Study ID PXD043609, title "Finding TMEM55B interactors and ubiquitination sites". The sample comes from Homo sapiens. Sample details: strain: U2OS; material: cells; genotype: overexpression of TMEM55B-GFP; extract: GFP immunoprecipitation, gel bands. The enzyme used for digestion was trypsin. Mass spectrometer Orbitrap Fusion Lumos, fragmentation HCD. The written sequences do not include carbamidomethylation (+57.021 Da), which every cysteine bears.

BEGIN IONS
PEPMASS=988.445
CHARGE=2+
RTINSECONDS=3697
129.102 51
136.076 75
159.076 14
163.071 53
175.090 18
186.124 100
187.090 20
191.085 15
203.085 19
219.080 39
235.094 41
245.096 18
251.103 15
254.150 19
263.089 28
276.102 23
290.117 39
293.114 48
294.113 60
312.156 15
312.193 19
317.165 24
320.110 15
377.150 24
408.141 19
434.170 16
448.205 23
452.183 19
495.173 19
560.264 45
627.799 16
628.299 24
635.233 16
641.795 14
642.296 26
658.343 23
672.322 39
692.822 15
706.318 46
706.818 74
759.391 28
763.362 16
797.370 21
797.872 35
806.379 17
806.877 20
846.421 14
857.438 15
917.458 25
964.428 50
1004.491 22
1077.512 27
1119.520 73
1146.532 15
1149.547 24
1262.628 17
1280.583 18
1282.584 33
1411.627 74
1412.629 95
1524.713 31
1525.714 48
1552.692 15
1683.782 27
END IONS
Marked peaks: y2 +SG (163.071) | y3 +M (294.113) | y5 +SA (452.183) | b2 +MM (263.089) | b3 +G (320.110) | b4 +K (448.205) | b6 +PL (658.343) | b7 +T (759.391) | b8 +S (846.421) | b9 +A (917.458) | b10 +S (1004.491) | b11 +D (1119.520) | b11^2 (560.264) | b12 +Y (1282.584) | b12^2 (641.795) | b13 +E (1411.627) | b13^2 (706.318) | b14 +I (1524.713) | b15^2 +S (806.379) | y3-18 (276.102) | y5-18 (434.170) | b15-18^2 (797.370) | a2 (235.094) | internal-SA (159.076) | internal-AM-28 (175.090) | internal-GK (186.124) | internal-MS-28 (191.085) | internal-AM (203.085) | internal-MS (219.080) | internal-SAM (290.117) | internal-YE (293.114) | internal-PLT (312.193) | internal-MGK (317.165) | internal-SAMS (377.150) | internal-DYE (408.141) | internal-SDYE (495.173) | imm. Y (136.076) | b13^2 M+1 (706.818) | b15-18^2 M+1 (797.872) | b15^2 M+1 (806.877) | b13 M+1 (1412.629) | b14 M+1 (1525.714)
Matches:
1. MMGKPLTSASDYEISAMSG | 0.99
Elemental formula: C82H134N20O30S3; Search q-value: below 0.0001; Observed mass: 1974.875 Da